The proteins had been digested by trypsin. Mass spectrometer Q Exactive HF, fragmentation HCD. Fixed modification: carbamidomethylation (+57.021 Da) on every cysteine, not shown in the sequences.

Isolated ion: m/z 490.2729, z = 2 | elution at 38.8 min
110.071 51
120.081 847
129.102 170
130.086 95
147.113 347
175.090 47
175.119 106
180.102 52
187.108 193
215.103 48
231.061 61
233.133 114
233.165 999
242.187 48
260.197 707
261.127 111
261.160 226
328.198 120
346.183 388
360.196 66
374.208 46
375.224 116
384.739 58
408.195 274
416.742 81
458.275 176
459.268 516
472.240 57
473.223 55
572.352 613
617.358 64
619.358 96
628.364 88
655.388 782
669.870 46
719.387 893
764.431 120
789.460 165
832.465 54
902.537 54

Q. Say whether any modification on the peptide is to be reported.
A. Yes - oxidation on M3.

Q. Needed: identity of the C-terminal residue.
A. Arginine, R.

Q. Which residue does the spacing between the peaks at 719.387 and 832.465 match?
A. Gap 113.078: leucine or isoleucine (L/I), residue mass 113.084.

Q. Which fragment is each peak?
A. 175.12 y1 +R, 346.18 y3 +GN, 459.27 y4 +L, 572.35 y5 +I, 719.39 y6 +M(+15.99), 360.20 y6++, 832.47 y7 +I, 416.74 y7++, 261.16 b2 +FI, 408.20 b3 +M(+15.99), 655.39 y6-CH4SO, 328.20 y6-CH4SO++, 384.74 y7-CH4SO++, 233.17 a2, 458.28 parent-CH4SO++, 233.13 internal-IM(+15.99)-CO, 261.13 internal-IM(+15.99), 374.21 internal-IM(+15.99)I, 120.08 F immonium

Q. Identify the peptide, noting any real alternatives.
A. FIM(+15.99)ILGNR (99%)

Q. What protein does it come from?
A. Annexin (F2P81_007755, A0A6A4T6A8), residues 229 to 236; it is shared, with other genes numbering 2.

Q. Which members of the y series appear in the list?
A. y1, y3, y4, y5, y6 and y7.

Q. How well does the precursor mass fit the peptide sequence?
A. From the calculated m/z, 490.2733, an error of -0.8 ppm follows.

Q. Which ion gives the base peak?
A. The peak at m/z 233.165 is a2: the first 2 residues (FI), charge 1+, minus CO.